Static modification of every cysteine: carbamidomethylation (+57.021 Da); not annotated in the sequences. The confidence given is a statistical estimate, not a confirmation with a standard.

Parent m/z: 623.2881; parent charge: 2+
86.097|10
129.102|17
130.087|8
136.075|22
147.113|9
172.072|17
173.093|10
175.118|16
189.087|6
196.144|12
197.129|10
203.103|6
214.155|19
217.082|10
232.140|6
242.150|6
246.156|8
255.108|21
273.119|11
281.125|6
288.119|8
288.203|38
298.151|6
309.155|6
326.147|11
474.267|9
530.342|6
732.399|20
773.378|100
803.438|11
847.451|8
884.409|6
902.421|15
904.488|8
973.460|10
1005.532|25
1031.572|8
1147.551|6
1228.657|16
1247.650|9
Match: GNTAEPSDADLR
Confidence in the match: confident, 99%
Close rivals: -
Modifications: none; Elemental formula: C49H80N16O22; Theoretical neutral mass: 1244.5633 Da; Precursor mass error: -1.3 ppm; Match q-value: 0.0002; Source protein: AMP-dependent synthetase/ligase domain-containing protein (LOC112295703, A0A2K1IYW8); Position in protein: 656-667; Measured neutral mass: 1244.562 Da; Stretches of unproven order: G1-N2, P6-D8, A9-D10
Identified fragments: 86.097 [Imm-L/I] | 172.072 [b2] | 173.093 [int TA] | 175.118 [y1] | 255.108 [b3-H2O] | 273.119 [b3] | 288.203 [y2] | 326.147 [b4-H2O] | 474.267 [y4] | 773.378 [y7] | 884.409 [y8-H2O] | 902.421 [y8] | 973.460 [y9]
Probably mixed in: QITTASDNLRK [z=2] - 147.113 [y1] | 242.150 [b2] | 530.342 [y4] | 732.399 [y6] | 803.438 [y7] | 904.488 [y8] | 1005.532 [y9]

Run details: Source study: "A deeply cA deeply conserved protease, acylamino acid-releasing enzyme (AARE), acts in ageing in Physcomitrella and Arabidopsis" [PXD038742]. Sample conditions: organism: Physcomitrella patens. The proteins underwent trypsin digestion. These spectra were measured on Q Exactive.